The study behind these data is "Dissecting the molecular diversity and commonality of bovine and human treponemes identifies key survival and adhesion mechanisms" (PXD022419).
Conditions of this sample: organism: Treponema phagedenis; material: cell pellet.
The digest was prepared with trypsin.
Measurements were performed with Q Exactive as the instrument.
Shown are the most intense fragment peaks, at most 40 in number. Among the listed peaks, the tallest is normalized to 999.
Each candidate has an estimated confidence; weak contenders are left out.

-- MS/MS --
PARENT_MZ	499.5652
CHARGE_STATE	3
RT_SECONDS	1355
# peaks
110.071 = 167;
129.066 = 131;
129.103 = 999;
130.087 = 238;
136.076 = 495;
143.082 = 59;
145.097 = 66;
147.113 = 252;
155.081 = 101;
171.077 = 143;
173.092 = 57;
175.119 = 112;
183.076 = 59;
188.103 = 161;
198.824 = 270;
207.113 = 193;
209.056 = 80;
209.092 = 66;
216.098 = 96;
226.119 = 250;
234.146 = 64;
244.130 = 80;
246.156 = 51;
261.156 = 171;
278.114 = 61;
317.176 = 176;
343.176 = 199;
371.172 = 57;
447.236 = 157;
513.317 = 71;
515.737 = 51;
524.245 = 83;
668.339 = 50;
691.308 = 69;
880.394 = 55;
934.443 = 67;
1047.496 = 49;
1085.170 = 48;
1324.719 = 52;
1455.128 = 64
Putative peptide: NTAYNNKDEWNK (confidence 99%)
Calculated mass: 1495.6692 Da | Mass error: +3.1 ppm | Bonds covered: 6 of 11 | Order not fixed by the main ion series: N1-T2, A3-Y4, N5-K7, D8-E9
Annotated peaks: 147.113 y1, 261.156 y2, 447.236 y3, 691.308 y5, 1047.496 y8, 524.245 y8++, 216.098 b2, 129.103 y1-H2O, 130.087 y1-NH3, 244.130 y2-NH3, 515.737 y8-NH3++, 188.103 a2, 136.076 immonium Y